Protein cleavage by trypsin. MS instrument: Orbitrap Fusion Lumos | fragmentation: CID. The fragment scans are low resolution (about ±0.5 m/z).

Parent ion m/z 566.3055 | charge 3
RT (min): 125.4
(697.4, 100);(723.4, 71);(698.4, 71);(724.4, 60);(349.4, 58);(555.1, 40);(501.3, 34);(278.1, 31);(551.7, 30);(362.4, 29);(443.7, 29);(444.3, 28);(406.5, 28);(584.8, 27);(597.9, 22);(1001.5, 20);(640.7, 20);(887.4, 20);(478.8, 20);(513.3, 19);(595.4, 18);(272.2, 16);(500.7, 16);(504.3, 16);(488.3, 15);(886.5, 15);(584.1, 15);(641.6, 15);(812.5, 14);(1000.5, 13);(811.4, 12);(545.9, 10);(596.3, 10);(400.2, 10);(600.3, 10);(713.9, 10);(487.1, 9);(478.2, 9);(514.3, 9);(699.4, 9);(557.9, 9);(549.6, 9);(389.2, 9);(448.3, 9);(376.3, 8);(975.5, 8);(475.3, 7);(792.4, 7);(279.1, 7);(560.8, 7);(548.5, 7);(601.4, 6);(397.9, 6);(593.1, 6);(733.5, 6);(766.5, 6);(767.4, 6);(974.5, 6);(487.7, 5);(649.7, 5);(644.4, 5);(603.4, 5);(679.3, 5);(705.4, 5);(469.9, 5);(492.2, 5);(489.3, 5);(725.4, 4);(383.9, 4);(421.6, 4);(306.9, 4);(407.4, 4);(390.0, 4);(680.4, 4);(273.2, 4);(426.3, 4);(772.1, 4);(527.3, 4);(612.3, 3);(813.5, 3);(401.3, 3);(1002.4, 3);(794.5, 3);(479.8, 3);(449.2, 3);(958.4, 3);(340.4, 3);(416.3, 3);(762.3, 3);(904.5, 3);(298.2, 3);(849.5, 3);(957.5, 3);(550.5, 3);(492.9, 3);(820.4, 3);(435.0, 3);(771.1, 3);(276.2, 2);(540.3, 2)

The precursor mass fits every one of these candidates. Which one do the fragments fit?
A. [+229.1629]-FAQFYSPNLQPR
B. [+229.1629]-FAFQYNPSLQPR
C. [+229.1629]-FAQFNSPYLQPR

Pick B, [+229.1629]-FAFQYNPSLQPR.

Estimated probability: 0.99
Explained peaks: 272.2: y2+; 400.2: y3+; 513.3: y4+; 600.3: y5+; 697.4: y6+; 349.4: y6++; 811.4: y7+; 406.5: y7++; 974.5: y8+; 487.7: y8++; 551.7: y9++; 448.3: b2+; 595.4: b3+; 723.4: b4+; 886.5: b5+; 1000.5: b6+; 500.7: b6++; 549.6: b7++; 705.4: b4-H2O+; 401.3: y3+ iso1; 449.2: b2+ iso1